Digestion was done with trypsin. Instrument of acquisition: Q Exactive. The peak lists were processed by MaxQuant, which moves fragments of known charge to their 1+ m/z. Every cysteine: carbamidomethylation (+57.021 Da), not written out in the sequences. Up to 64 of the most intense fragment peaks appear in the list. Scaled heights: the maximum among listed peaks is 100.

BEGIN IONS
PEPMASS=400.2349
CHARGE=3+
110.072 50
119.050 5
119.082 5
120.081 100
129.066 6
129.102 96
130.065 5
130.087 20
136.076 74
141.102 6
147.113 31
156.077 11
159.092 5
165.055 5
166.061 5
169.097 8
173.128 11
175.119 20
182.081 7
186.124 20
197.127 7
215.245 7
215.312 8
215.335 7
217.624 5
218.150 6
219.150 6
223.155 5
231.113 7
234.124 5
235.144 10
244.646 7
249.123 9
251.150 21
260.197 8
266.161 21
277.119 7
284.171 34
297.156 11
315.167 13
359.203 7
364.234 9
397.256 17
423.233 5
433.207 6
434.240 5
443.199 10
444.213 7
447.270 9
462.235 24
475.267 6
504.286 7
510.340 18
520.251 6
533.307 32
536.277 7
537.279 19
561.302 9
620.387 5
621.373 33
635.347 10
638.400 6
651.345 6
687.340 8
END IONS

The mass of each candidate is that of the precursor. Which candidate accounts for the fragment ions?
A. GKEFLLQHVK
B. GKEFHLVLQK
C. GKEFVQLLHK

Option C, GKEFVQLLHK. Tally of matched b and y ions: 4 for A, 4 for B and 9 for C.

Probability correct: 99%
Peak annotations: 147.113 y1; 284.171 y2; 397.256 y3; 510.340 y4; 638.400 y5; 186.124 b2; 315.167 b3; 462.235 b4; 561.302 b5; 129.102 y1-18; 130.087 y1-17; 266.161 y2-18; 621.373 y5-17; 169.097 b2-17; 297.156 b3-18; 434.240 a4; 533.307 a5; 223.155 internal LH-28; 249.123 internal EF-28; 251.150 internal LH; 277.119 internal EF; 364.234 internal LLH; 110.072 H immonium; 120.081 F immonium